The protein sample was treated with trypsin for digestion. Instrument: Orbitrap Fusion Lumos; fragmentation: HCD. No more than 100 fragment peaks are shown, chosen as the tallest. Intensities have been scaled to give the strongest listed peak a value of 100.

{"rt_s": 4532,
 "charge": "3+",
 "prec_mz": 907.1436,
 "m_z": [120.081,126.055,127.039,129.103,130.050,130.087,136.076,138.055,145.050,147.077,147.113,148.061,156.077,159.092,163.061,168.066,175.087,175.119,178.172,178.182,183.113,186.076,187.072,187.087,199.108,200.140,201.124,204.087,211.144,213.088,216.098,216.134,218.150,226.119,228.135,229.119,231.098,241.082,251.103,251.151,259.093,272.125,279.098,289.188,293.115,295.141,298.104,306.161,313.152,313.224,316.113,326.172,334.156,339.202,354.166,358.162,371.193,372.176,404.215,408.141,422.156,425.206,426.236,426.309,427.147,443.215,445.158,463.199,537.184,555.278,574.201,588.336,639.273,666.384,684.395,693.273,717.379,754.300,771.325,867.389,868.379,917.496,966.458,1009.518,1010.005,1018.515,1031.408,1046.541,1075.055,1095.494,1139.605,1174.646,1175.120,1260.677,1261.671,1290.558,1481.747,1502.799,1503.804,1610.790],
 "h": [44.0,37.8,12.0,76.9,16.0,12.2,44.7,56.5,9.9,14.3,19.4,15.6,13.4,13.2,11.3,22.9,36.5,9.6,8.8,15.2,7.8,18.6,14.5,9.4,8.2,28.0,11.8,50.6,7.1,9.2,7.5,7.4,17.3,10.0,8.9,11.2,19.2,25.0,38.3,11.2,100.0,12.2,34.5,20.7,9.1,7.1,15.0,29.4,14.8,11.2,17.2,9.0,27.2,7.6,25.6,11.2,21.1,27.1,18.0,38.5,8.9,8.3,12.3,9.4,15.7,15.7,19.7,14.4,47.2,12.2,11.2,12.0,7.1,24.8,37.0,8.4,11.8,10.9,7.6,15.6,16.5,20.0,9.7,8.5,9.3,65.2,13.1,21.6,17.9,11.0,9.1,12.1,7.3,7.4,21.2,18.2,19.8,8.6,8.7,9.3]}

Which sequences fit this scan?
* EELAKIPTNLEGYSKESLEALDAAK	0.99

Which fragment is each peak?
y1-H2O 129.10
y1-NH3 130.09
immonium Y 136.08
y1 147.11
y2-H2O 200.14
y2-NH3 201.12
y2 218.15
a2 231.10
b2-H2O 241.08
b2 259.09
y3 289.19
PTN-H2O internal 295.14
PTN internal 313.15
LAK internal 313.22
b3-H2O 354.17
ALDA internal 371.19
b3 372.18
y4 404.22
b4-H2O 425.21
IPTN internal 426.24
LAKI internal 426.31
b4 443.22
PTNLE internal 555.28
y6 588.34
b6-H2O 666.38
b6 684.40
y7 717.38
y9 917.50
y19-H2O++ 1009.52
y19-NH3++ 1010.01
y19++ 1018.52
y10 1046.54
y20++ 1075.06
y12 1261.67
y14 1481.75
y15 1610.79

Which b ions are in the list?
b2, b3, b4 and b6.

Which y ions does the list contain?
y1, y2, y3, y4, y6, y7, y9, y10, y12, y14, y15, y19 and y20.

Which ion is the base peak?
m/z 259.093, ion b2, the first 2 residues (EE), charge 1+.

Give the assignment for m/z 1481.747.
m/z 1481.747 is assigned as y14, that is, the last 14 residues (GYSKESLEALDAAK), charge 1+.